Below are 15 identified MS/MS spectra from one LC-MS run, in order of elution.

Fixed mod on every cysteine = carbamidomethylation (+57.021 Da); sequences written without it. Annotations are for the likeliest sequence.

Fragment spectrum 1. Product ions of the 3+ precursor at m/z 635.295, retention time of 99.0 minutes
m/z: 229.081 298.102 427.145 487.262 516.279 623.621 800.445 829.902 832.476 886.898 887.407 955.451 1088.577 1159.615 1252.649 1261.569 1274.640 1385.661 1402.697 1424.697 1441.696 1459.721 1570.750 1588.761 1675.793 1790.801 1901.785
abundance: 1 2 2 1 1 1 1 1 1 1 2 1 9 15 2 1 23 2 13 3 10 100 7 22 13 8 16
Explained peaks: 487.262 y5, 516.279 y10 2+, 1088.577 y11, 1159.615 y12, 1274.640 y13, 1402.697 y14, 1459.721 y15, 1588.761 y16, 1675.793 y17, 229.081 b2, 1385.661 y14-NH3, 1570.750 y16-H2O, 887.407 y18-NH3 2+, 298.102 b3-H2O, 427.145 b4-H2O
Top candidate: [+42.0106]-ADSEGQDAGTTVSRPSAGR
Match probability: 99%
Chemical formula: C74H122N26O33; Monoisotopic mass: 1902.8668 Da; Measured neutral mass: 1902.863 Da; Residues the ladder does not order: A1-D2, T10-R14, P15-R19

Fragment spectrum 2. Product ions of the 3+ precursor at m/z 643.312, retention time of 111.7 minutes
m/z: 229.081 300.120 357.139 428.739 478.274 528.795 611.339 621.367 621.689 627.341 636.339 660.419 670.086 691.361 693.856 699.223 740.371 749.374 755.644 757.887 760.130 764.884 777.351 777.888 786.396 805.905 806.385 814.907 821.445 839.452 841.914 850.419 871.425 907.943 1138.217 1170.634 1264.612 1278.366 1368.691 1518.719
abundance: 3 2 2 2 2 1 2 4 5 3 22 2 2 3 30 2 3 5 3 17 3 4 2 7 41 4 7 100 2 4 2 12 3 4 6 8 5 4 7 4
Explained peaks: 428.739 y8 2+, 478.274 y9 2+, 528.795 y10 2+, 1170.634 y11, 636.339 y12 2+, 693.856 y13 2+, 757.887 y14 2+, 786.396 y15 2+, 814.907 y16 2+, 850.419 y17 2+, 907.943 y18 2+, 229.081 b2, 300.120 b3, 357.139 b4, 740.371 y7-NH3, 839.452 y8-NH3, 627.341 y12-H2O 2+, 1368.691 y13-H2O, 749.374 y14-NH3 2+, 777.888 y15-NH3 2+, 805.905 y16-H2O 2+, 806.385 y16-NH3 2+, 841.914 y17-NH3 2+
Top candidate: [+42.0106]-ADAGGQDTNTVVSRPNAGR
Match probability: 99%
Chemical formula: C76H126N28O31; Monoisotopic mass: 1926.9144 Da; Measured neutral mass: 1926.914 Da; Residues the ladder does not order: V12-R19

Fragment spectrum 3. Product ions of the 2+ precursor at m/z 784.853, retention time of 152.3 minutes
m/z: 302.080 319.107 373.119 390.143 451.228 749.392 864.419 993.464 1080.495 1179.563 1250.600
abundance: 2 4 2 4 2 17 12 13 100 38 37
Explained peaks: 451.228 y3, 749.392 y6, 864.419 y7, 993.464 y8, 1080.495 y9, 1179.563 y10, 1250.600 y11, 319.107 b3, 390.143 b4, 302.080 b3-NH3, 373.119 b4-NH3
Top candidate: NGM[+15.9949]AVSEDGLQFER
Match probability: 99%
Chemical formula: C64H101N19O25S; Monoisotopic mass: 1567.6937 Da; Measured neutral mass: 1567.691 Da; Residues the ladder does not order: N1-M3, G9-Q11, F12-R14

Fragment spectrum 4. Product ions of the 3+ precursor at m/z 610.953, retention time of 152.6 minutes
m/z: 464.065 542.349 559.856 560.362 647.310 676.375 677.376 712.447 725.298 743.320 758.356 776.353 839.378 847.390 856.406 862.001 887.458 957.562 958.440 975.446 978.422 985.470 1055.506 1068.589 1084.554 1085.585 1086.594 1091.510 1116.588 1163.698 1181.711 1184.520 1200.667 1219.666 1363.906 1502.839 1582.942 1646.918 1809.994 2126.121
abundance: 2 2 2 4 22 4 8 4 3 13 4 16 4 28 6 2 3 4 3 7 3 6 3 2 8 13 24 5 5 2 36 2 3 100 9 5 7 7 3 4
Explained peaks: 647.310 y6, 776.353 y7, 847.390 y8, 975.446 y9, 743.320 b7, 856.406 b8, 1055.506 b10, 839.378 b8-NH3
Top candidate: VGDNLEDIQAEGQESAR
Match probability: 90%
Chemical formula: C73H119N23O32; Monoisotopic mass: 1829.8391 Da; Measured neutral mass: 1829.837 Da; Residues the ladder does not order: V1-D7, G12-R17

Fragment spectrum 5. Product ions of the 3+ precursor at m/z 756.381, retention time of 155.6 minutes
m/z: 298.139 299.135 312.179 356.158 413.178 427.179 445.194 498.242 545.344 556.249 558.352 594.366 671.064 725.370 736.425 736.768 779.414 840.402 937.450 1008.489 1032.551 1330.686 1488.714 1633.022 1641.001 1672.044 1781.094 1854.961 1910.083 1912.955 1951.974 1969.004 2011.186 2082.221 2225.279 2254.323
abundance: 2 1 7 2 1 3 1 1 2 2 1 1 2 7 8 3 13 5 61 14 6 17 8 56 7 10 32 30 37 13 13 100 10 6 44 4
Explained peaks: 312.179 y2, 498.242 y4, 725.370 y6, 840.402 y7, 937.450 y8, 1008.489 y9, 1488.714 y14, 1854.961 y17, 1969.004 y19, 299.135 b3, 356.158 b4, 413.178 b5, 779.414 b8, 1330.686 b14, 1951.974 y19-NH3
Top candidate: [+42.0106]-AGQGGPLRPPNTAAPDNLADHR
Match probability: 90%
Chemical formula: C95H151N33O32; Monoisotopic mass: 2266.1203 Da; Measured neutral mass: 2266.121 Da; Residues the ladder does not order: A1-Q3, P6-R8, P9-A13, N17-L18, A19-D20, H21-R22

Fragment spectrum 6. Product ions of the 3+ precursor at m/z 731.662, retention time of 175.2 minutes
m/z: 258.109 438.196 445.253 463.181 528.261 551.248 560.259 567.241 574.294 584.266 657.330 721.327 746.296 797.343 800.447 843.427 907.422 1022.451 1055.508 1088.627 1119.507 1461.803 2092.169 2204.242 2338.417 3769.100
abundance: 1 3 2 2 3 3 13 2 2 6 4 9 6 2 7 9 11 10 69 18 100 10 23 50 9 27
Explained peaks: 445.253 y4, 574.294 y5, 721.327 y6, 907.422 y8, 1022.451 y9, 1119.507 y10, 560.259 y10 2+, 746.296 b7, 657.330 y6-CH4SO, 843.427 y8-CH4SO, 1055.508 y10-CH4SO, 528.261 y10-CH4SO 2+, 551.248 y10-H2O 2+
Top candidate: [+42.0106]-SGQSDQTQSIPDSVM[+15.9949]EGVNR
Match probability: 90%
Chemical formula: C86H141N27O38S; Monoisotopic mass: 2191.9652 Da; Measured neutral mass: 2191.964 Da; Residues the ladder does not order: S1-T7, Q8-I10, S13-V14, G17-R20

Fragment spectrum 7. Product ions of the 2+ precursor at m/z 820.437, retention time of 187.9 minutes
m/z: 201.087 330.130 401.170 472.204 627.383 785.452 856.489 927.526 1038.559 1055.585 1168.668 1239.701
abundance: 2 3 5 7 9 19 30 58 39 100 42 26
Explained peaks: 627.383 y5, 785.452 y7, 856.489 y8, 927.526 y9, 1055.585 y10, 1168.668 y11, 1239.701 y12, 201.087 b2, 330.130 b3, 401.170 b4, 472.204 b5, 1038.559 y10-NH3
Top candidate: AEEAAIQAASAPLIER
Match probability: 99%
Chemical formula: C70H118N20O25; Monoisotopic mass: 1638.8577 Da; Measured neutral mass: 1638.859 Da; Residues the ladder does not order: A1-E2, S10-A11, P12-R16

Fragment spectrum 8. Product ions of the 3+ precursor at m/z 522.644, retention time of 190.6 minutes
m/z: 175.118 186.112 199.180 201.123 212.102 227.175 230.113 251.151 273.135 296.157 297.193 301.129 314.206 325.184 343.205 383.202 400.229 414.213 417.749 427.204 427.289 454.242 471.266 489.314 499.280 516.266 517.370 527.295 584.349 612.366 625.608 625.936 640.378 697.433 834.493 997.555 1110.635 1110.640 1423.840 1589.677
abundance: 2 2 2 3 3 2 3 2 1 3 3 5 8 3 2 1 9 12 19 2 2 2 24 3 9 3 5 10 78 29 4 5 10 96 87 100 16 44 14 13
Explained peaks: 175.118 y1, 343.205 y3, 400.229 y4, 471.266 y5, 584.349 y6, 697.433 y7, 834.493 y8, 417.749 y8 2+, 997.555 y9, 499.280 y9 2+, 1110.640 y10, 1423.840 y13, 230.113 b3, 383.202 y4-NH3, 454.242 y5-NH3, 212.102 b3-H2O, 325.184 b4-H2O, 199.180 int IL-CO, 201.123 int SI, 227.175 int IL, 251.151 int HI, 273.135 int YH-CO, 301.129 int YH, 314.206 int SIL, 414.213 int LYH, 427.289 int SILL, 527.295 int LLYH
Top candidate: AASILLYHIIAGPAR
Match probability: 99%
Chemical formula: C73H120N20O18; Monoisotopic mass: 1564.9089 Da; Measured neutral mass: 1564.910 Da; Residues the ladder does not order: P13-A14

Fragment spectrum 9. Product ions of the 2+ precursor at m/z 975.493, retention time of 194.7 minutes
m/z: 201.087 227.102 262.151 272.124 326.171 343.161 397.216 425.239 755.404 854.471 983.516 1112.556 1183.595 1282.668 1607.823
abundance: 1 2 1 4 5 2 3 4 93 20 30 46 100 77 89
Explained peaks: 262.151 y2, 755.404 y7, 854.471 y8, 983.516 y9, 1112.556 y10, 1183.595 y11, 1282.668 y12, 1607.823 y15, 201.087 b2, 272.124 b3, 343.161 b4, 227.102 int PE, 326.171 int PEV, 425.239 int PEVV
Top candidate: AEAAPEVVAEEVPPAVESR
Match probability: 99%
Chemical formula: C84H136N22O31; Monoisotopic mass: 1948.9742 Da; Measured neutral mass: 1948.971 Da; Residues the ladder does not order: A1-E2, P5-V7, P13-E17, S18-R19

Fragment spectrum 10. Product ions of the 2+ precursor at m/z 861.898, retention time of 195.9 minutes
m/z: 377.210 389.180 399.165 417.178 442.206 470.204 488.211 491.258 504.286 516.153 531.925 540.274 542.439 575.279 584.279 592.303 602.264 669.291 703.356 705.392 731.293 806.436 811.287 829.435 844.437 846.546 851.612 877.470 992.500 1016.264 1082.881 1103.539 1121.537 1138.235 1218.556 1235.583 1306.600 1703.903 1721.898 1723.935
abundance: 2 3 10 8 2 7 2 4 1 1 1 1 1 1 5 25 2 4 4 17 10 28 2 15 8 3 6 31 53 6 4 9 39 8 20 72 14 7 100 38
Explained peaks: 377.210 y3, 491.258 y4, 592.303 y5, 705.392 y6, 806.436 y7, 877.470 y8, 992.500 y9, 1121.537 y10, 1235.583 y11, 1306.600 y12, 417.178 b4, 488.211 b5, 602.264 b6, 731.293 b7, 575.279 y5-NH3, 1103.539 y10-H2O, 1218.556 y11-NH3, 399.165 b4-H2O, 470.204 b5-H2O, 389.180 a4
Top candidate: [-17.0265]-QFGTANEDATITNTTR
Match probability: 99%
Chemical formula: C71H111N21O29; Monoisotopic mass: 1721.7857 Da; Measured neutral mass: 1721.781 Da; Residues the ladder does not order: Q1-T4, T14-R16

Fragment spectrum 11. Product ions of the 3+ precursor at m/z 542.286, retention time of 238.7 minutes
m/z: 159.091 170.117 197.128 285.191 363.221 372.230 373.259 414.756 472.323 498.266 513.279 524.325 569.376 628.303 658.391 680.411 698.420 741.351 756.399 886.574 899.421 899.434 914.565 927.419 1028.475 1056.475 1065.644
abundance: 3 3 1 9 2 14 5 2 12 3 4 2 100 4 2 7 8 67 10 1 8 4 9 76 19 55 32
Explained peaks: 373.259 y3, 472.323 y4, 569.376 y5, 285.191 y5 2+, 698.420 y6, 756.399 y12 2+, 498.266 b4, 741.351 b6, 1056.475 b8, 680.411 y6-H2O, 1028.475 a8, 197.128 int PV, 513.279 int DLRQ, 159.091 Imm-W
Top candidate: [+42.0106]-ADLRQDWEPVVVR
Match probability: 99%
Chemical formula: C72H113N21O22; Monoisotopic mass: 1623.8369 Da; Measured neutral mass: 1623.836 Da; Residues the ladder does not order: D2-R4, Q5-D6, V11-R13

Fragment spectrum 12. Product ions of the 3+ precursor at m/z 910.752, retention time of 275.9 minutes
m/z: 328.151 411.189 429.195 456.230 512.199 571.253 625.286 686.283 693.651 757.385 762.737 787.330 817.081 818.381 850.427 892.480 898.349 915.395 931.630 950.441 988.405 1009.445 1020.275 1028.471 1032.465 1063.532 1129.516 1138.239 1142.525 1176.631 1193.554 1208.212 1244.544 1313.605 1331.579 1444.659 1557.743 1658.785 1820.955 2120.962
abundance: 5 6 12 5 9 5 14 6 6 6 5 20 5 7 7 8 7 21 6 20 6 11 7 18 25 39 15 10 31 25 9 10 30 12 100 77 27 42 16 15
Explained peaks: 456.230 y4, 571.253 y5, 686.283 y6, 787.330 y7, 915.395 y8, 1028.471 y9, 1129.516 y10, 1244.544 y11, 1331.579 y12, 1444.659 y13, 1557.743 y14, 1658.785 y15, 2120.962 y19, 1142.525 y20 2+, 898.349 y8-NH3, 328.151 b3-H2O, 429.195 b4-H2O
Top candidate: [+42.0106]-TTTTYTDM[+15.9949]VTLLSDTLQTDDGHSR
Match probability: 99%
Chemical formula: C112H180N30O47S; Monoisotopic mass: 2729.2338 Da; Measured neutral mass: 2729.234 Da; Residues the ladder does not order: T1-T4, T6-V9, G21-R24

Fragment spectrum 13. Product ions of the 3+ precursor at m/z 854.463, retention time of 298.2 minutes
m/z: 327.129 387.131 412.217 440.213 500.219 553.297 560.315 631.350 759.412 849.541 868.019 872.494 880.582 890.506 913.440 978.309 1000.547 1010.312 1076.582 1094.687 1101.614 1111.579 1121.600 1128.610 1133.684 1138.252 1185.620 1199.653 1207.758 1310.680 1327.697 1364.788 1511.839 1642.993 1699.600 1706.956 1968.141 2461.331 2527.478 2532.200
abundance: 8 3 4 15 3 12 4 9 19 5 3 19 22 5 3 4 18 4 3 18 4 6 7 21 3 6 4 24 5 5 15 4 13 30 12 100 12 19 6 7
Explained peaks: 560.315 y5, 631.350 y6, 759.412 y7, 872.494 y8, 1000.547 y9, 1128.610 y10, 1199.653 y11, 1327.697 y12, 1511.839 y14, 327.129 b3, 440.213 b4, 553.297 b5, 1121.600 b10, 1111.579 y10-NH3, 1310.680 y12-NH3, 412.217 a4
Top candidate: [-17.0265]-QSQLLLQQQALQAQQLQASIANR
Match probability: 99%
Chemical formula: C109H185N35O36; Monoisotopic mass: 2560.3721 Da; Measured neutral mass: 2560.367 Da; Residues the ladder does not order: Q1-Q3, L6-Q9, S19-R23

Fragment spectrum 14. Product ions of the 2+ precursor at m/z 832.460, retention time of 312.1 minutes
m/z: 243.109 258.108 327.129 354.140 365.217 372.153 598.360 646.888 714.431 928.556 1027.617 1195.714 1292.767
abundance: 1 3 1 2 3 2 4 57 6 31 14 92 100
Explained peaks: 714.431 y6, 928.556 y8, 1027.617 y9, 1195.714 y11, 598.360 y11 2+, 1292.767 y12, 646.888 y12 2+, 258.108 b3, 372.153 b4, 354.140 b4-H2O, 243.109 int QN, 365.217 int PPAV
Top candidate: [+42.0106]-SGANPPAVTLLQNIAR
Match probability: 90%
Chemical formula: C72H122N22O23; Monoisotopic mass: 1662.9053 Da; Measured neutral mass: 1662.905 Da; Residues the ladder does not order: S1-A3, P6-A7, T9-L10, L11-R16

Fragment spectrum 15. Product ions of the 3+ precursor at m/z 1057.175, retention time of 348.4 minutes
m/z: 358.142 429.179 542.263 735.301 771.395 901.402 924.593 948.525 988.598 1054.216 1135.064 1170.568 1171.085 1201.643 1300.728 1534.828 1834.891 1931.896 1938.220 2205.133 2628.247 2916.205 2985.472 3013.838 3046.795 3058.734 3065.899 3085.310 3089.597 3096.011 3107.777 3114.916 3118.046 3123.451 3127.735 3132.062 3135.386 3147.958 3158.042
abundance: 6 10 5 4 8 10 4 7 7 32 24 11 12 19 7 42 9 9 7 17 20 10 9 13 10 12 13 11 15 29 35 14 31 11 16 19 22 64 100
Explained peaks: 771.395 y7, 1201.643 y11, 1300.728 y12, 1534.828 y14, 1135.064 y20 2+, 2628.247 y23, 358.142 b3, 429.179 b4, 542.263 b5, 2205.133 y20-CH4SO, 735.301 int PFLM[+15.9949]DD
Top candidate: [-17.0265]-QVM[+15.9949]ALCQAPFLM[+15.9949]DDPHVGLLFPEDAIAR
Match probability: 90%
Chemical formula: C141H217N35O42S3; Monoisotopic mass: 3168.5083 Da; Measured neutral mass: 3168.503 Da; Residues the ladder does not order: Q1-M3, C6-A8, P9-D14, P15-H16, G18-F21, P22-R28

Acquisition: The sample under study is from Physcomitrium patens. The protease here was trypsin. Instrument for these spectra: LTQ Orbitrap Velos.